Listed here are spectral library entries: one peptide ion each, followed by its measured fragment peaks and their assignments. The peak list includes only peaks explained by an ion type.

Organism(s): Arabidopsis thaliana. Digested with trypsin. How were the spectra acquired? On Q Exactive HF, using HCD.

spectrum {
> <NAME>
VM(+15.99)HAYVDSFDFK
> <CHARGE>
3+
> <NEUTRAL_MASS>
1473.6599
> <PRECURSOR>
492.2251
m/z (Th),Height,Annotation
110.072,375,imm H
120.081,1000,imm F
129.102,360,y1-H2O
130.086,160,y1-NH3
136.076,772,imm Y
147.113,339,y1
175.072,56,internal-DS-CO
203.066,71,internal-DS
207.113,157,internal-AY-CO
209.104,225,internal-HA
215.104,53,internal-VD
235.108,95,internal-AY
263.101,95,internal-FD
294.181,678,y2
350.136,190,internal-DSF
372.170,40,internal-HAY
409.208,218,y3
455.206,514,b4
465.161,158,internal-DSFD
554.275,170,b5-CH4SO
556.276,187,y4
618.270,622,b5
643.307,399,y5
717.339,49,b6
740.328,72,y6-H2O
758.334,584,y6
}
Certainty: 99%

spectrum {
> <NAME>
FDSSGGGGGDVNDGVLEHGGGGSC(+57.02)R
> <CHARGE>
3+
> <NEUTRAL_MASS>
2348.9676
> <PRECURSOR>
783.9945
m/z (Th),Height,Annotation
102.055,104,imm E
110.072,141,imm H
120.081,930,imm F
175.119,212,y1
235.109,238,a2
263.102,1000,b2
350.134,241,b3
593.265,171,y12++
650.262,671,y7
707.801,123,y14++
757.339,246,y15++
787.336,327,y8
843.361,191,y17++
871.879,242,y18++
916.369,216,y9
928.901,585,y20++
957.410,631,y21++
1000.927,593,y22++
1029.452,249,y10
1044.448,400,y23++
}
Certainty: 99%

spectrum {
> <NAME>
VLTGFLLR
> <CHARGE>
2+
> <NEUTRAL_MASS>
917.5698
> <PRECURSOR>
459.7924
m/z (Th),Height,Annotation
120.081,365,imm F
175.119,108,y1
185.165,667,a2
213.160,236,b2
548.356,102,y4
605.379,271,y5
706.424,1000,y6
}
Certainty: 99%